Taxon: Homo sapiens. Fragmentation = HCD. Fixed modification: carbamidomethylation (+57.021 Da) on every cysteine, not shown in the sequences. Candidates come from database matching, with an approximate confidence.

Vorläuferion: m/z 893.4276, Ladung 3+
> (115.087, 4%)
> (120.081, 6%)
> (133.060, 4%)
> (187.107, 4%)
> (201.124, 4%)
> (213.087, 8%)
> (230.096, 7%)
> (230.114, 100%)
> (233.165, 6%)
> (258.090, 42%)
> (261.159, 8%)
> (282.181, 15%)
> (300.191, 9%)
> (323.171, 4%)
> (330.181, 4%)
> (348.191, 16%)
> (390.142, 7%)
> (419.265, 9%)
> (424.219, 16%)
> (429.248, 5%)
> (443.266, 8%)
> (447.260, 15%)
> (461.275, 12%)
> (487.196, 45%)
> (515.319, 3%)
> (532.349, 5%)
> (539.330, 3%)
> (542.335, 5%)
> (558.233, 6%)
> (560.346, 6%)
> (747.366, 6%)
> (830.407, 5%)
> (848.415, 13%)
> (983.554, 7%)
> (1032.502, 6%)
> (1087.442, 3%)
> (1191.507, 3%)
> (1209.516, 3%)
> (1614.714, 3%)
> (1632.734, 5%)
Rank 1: VSLFIPPQTPPETPSPDETSAPCPN
ID confidence: fairly high
PTMs: only the fixed ones; Chemical formula: C118H180N28O41S; Calculated monoisotopic mass: 2677.2581 Da; Precursor mass error: +1.1 ppm; Residues the ladder does not order: V1-S2, P6-T9, P10-S15, P16-S20
Ion assignments:
y1 +N: 133.060
y2 +P: 230.114
y3 +C: 390.142
y4 +P: 487.196
y5 +A: 558.233
y10: 1087.442
b2 +VS: 187.107
b3 +L: 300.191
b4 +F: 447.260
b5 +I: 560.346
b9: 983.554
y2-NH3: 213.087
b3-H2O: 282.181
b4-H2O: 429.248
b5-H2O: 542.335
a4: 419.265
a5: 532.349
int(SL): 201.124
int(PC-CO): 230.096
int(LF-CO): 233.165
int(PC): 258.090
int(LF): 261.159
int(PPQ): 323.171
int(SLF-H2O): 330.181
int(SLF): 348.191
int(PPQT): 424.219
int(SLFI): 461.275
imm F: 120.081